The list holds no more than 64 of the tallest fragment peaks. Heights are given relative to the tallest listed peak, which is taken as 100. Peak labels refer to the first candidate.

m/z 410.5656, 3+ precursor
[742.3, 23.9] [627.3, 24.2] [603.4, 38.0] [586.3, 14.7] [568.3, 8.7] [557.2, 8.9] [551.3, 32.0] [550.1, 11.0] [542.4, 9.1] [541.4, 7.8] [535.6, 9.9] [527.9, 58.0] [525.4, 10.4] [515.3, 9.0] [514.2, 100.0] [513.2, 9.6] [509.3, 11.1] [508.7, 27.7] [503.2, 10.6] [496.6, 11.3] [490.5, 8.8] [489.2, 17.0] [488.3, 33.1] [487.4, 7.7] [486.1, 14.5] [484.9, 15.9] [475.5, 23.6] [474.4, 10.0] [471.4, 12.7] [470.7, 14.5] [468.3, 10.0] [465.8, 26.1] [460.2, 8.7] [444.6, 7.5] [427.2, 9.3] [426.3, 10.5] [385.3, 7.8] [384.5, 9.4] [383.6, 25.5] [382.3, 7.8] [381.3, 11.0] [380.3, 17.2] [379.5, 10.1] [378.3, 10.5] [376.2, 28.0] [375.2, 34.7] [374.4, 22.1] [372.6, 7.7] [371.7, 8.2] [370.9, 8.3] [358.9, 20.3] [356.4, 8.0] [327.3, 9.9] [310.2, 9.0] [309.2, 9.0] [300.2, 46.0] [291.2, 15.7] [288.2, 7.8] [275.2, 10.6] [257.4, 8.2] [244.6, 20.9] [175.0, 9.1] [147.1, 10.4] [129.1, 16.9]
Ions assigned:
175.0,y1 +R
288.2,y2 +L
488.3,y4 +AE
603.4,y5 +D
358.9,y6^2+ +L
444.6,y8^2+ +GN
551.3,y10^2+ +IT
514.2,b5
627.3,b6 +L
742.3,b7 +D
515.3,b5 M+1
Candidate: KITGNLDAELR
Match confidence: confident, 98%
Other candidates: none
Mass error: -2.1 ppm
Explained intensity: 28%
Bond coverage: 7 of 10
Protein match: Cilia- and flagella-associated protein 73 (Cfap73, J3QPZ5)
Observed mass: 1228.675 Da

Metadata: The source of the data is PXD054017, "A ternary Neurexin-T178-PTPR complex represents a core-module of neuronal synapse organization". The study covers Mus musculus and Rattus norvegicus. The sample: material: brain membrane fraction; treatment: affinity purification with anti-TAFA2; method: Orbitrap Elite, CID top10. Digest: trypsin. Fragmentation used: CID. Fragment m/z values are accurate only to about 0.5.